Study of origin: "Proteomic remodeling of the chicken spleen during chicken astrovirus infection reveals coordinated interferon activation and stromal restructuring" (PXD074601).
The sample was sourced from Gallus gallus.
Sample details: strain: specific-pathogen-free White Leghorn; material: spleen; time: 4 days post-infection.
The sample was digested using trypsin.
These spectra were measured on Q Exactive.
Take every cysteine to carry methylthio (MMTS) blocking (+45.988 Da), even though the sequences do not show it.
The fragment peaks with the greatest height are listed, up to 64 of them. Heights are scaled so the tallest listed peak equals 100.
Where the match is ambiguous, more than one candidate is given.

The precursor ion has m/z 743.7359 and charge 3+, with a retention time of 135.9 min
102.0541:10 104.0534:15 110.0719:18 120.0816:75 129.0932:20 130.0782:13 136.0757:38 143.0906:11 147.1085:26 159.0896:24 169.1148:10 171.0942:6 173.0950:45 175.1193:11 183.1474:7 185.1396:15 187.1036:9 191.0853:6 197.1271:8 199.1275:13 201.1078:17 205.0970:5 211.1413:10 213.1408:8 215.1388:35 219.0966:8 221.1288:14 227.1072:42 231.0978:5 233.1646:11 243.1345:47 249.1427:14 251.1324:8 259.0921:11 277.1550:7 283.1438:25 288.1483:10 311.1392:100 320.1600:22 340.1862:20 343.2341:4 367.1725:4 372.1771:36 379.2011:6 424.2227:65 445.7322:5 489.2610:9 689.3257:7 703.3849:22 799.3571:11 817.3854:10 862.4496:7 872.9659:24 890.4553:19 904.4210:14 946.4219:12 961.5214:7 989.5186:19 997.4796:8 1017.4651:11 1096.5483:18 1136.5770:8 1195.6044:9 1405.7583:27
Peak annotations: 102.0541 -> Imm-E, 136.0757 -> Imm-Y, 215.1388 -> a2, 243.1345 -> b2, 340.1862 -> internal EIP, 372.1771 -> b3, 379.2011 -> y3-18, 703.3849 -> y12(2+), 872.9659 -> y15(2+), 997.4796 -> y8, 1096.5483 -> y9, 1195.6044 -> y10, 1405.7583 -> y12
Interpretation: IEEIPELPLVVEDKVESYK
Confidence: 0.90
Next best: none in contention
Chemical formula: C102H165N21O34
Monoisotopic mass: 2228.1828 Da
Precursor error: +1.4 ppm
Matched intensity: 26%
Bond coverage: 7 of 18